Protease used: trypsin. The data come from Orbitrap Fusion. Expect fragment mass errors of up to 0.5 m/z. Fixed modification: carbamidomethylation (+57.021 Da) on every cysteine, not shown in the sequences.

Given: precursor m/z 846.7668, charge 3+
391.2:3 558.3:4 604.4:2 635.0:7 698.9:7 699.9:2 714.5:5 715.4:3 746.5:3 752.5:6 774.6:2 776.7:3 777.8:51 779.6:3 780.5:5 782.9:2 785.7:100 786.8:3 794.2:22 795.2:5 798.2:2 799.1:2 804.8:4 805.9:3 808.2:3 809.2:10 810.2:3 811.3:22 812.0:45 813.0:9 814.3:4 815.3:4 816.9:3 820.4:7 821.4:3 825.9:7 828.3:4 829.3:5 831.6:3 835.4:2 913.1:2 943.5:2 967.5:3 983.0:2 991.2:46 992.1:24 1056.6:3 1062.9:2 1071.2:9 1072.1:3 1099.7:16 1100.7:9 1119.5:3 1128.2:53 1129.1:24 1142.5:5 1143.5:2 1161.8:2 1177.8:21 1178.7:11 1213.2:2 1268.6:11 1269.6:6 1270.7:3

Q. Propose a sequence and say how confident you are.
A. IAVGGCPNNCVKPDLNDLGIVGQK 99%

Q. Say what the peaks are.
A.
m/z 829.3: y8
m/z 943.5: y9
m/z 1056.6: y10
m/z 1268.6: y12
m/z 635.0: y12^2
m/z 698.9: y13^2
m/z 828.3: y15^2
m/z 991.2: y18^2
m/z 1071.2: y19^2
m/z 1099.7: y20^2
m/z 1128.2: y21^2
m/z 1177.8: y22^2
m/z 785.7: y22^3
m/z 1213.2: y23^2
m/z 809.2: y23^3
m/z 558.3: b6
m/z 1142.5: b11
m/z 811.3: y8-H2O
m/z 1143.5: b11 13C
m/z 1269.6: y12 13C